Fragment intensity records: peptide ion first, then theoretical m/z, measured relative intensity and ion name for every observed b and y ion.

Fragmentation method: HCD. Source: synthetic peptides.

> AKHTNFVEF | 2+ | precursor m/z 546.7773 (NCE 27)
166.086		100 y1
200.139		12 b2
295.129		25 y2
337.198		8 b3
350.182		9 b6++
399.716		38 b7++
438.246		8 b4
464.238		72 b8++
541.266		5 y4
552.289		6 b5
699.357		28 b6
798.426		88 b7
893.415		6 y7
927.468		41 b8

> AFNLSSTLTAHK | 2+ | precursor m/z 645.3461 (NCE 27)
147.113		5 y1
219.113		23 b2
284.172		9 y2
333.156		54 b3
355.209		7 y3
422.730		2 y8++
446.240		12 b4
456.257		11 y4
479.272		3 y9++
533.272		5 b5
536.293		30 y10++
569.341		6 y5
609.828		10 y11++
670.388		13 y6
721.352		1 b7
757.420		35 y7
834.436		1 b8
844.452		100 y8
957.536		31 y9
1071.579		35 y10
1143.579		3 b11

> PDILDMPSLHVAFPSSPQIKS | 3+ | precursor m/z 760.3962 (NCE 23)
213.087		100 b2
234.145		24 y2
326.171		92 b3
347.229		6 y3
422.232		13 y8++
439.255		33 b4
495.766		4 y9++
531.285		1 y10++
554.282		42 b5
560.279		63 b10++
572.340		15 y5
580.819		1 y11++
609.813		51 b11++
645.332		54 b12++
649.349		16 y12++
659.372		4 y6
685.323		19 b6
718.866		40 b13++
746.404		5 y7
749.407		3 y14++
767.392		2 b14++
782.375		2 b7
797.933		60 y15++
810.908		2 b15++
843.457		87 y8
854.424		10 b16++
863.453		52 y16++
869.407		2 b8
902.951		1 b17++
920.967		82 y17++
966.980		17 b18++
977.509		64 y18++
982.491		8 b9
990.525		34 y9
1023.522		11 b19++
1034.051		40 y19++
1061.563		44 y10
1091.564		22 y20++
1119.550		3 b10
1160.631		15 y11
1218.619		1 b11
1289.656		2 b12
1297.690		4 y12
1436.724		6 b13
1594.859		1 y15
1707.841		1 b16

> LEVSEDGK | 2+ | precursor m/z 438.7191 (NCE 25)
147.113		10 y1
204.134		8 y2
243.134		62 b2
319.161		3 y3
342.202		4 b3
448.204		5 y4
535.236		34 y5
634.304		100 y6
763.347		26 y7

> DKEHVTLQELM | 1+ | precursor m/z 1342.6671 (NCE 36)
150.058		2 y1
244.129		6 b2
263.142		2 y2
373.172		11 b3
510.231		69 b4
609.299		100 b5
710.347		35 b6
734.375		3 y6
823.431		37 b7
951.489		19 b8
970.503		6 y8
1080.532		13 b9
1193.616		4 b10

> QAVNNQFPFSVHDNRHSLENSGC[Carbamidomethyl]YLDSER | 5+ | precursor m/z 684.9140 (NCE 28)
175.119		20 y1
200.103		11 b2
299.171		10 b3
304.162		3 y2
310.156		4 y5++
391.194		44 y3
413.214		7 b4
506.221		100 y4
527.257		9 b5
619.305		68 y5
655.316		16 b6
782.368		43 y6
802.384		12 b7
911.910		6 y15++
922.749		4 y23+++
1188.025		3 y20++

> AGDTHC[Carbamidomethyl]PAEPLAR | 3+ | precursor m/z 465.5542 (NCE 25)
129.066		5 b2
175.119		3 y1
180.124		1 y3++
228.650		40 y4++
244.093		2 b3
246.156		6 y2
293.171		1 y5++
321.619		2 b6++
345.140		1 b4
359.240		7 y3
370.145		6 b7++
377.216		3 y7++
405.664		13 b8++
456.293		100 y4
457.232		1 y8++
470.185		12 b9++
482.199		2 b5
518.711		1 b10++
525.761		3 y9++
576.285		5 y10++
585.336		17 y5
633.798		10 y11++
642.230		11 b6
656.373		2 y6
662.309		18 y12++
739.283		3 b7
753.425		6 y7
810.320		11 b8
913.456		2 y8
939.362		7 b9

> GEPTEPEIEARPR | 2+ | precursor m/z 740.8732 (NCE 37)
175.119		8 y1
187.071		9 b2
272.172		19 y2
284.124		8 b3
371.222		9 y6++
385.172		5 b4
428.273		3 y3
435.743		2 y7++
484.270		92 y8++
499.310		21 y4
514.214		4 b5
548.791		10 y9++
599.315		7 y10++
628.353		8 y5
647.841		100 y11++
712.362		2 y12++
870.479		4 y7
967.532		64 y8
1096.575		8 y9
1197.622		7 y10
1209.575		1 b11
1294.675		4 y11

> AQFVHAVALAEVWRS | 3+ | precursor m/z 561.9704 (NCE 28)
106.050		7 y1
200.103		29 b2
224.619		1 y3++
262.151		18 y2
274.153		7 y4++
292.153		4 b5++
327.672		10 b6++
347.171		3 b3
374.193		6 y6++
377.206		11 b7++
412.724		24 b8++
430.735		3 y7++
446.240		2 b4
448.230		79 y3
469.266		20 b9++
504.785		9 b10++
547.299		82 y4
569.306		4 b11++
583.299		8 b5
619.836		14 y11++
654.336		17 b6
669.370		5 y12++
676.341		100 y5
742.904		30 y13++
747.378		96 y6
753.404		25 b7
789.931		2 b14++
806.933		3 y14++
824.441		91 b8
860.462		19 y7
931.500		20 y8
937.525		37 b9
1008.562		12 b10
1030.568		7 y9
1101.605		4 y10
1137.605		10 b11
1236.674		1 b12

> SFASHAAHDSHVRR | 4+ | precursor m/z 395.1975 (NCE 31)
175.119		16 y1
215.648		1 y3++
235.108		10 b2
265.622		1 b5++
284.177		3 y4++
302.827		3 y7+++
306.145		1 b3
326.506		1 y8+++
327.693		60 y5++
331.220		2 y2
350.185		1 y9+++
385.207		7 y6++
395.871		65 y10+++
424.882		31 y11+++
430.288		2 y3
448.561		36 y12+++
453.736		15 y7++
489.255		44 y8++
497.583		5 y13+++
524.773		100 y9++
530.236		1 b5
567.347		1 y4
593.303		16 y10++
636.819		12 y11++
654.379		7 y5
672.337		3 y12++
769.406		1 y6
906.465		1 y7

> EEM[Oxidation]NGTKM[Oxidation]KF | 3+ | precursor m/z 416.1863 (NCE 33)
166.086		100 y1
285.159		6 y4++
294.181		39 y2
335.683		21 y5++
364.194		50 y6++
421.215		48 y7++
441.217		38 y3
494.733		30 y8++
569.312		20 y4
670.359		12 y5
727.381		25 y6
841.424		9 y7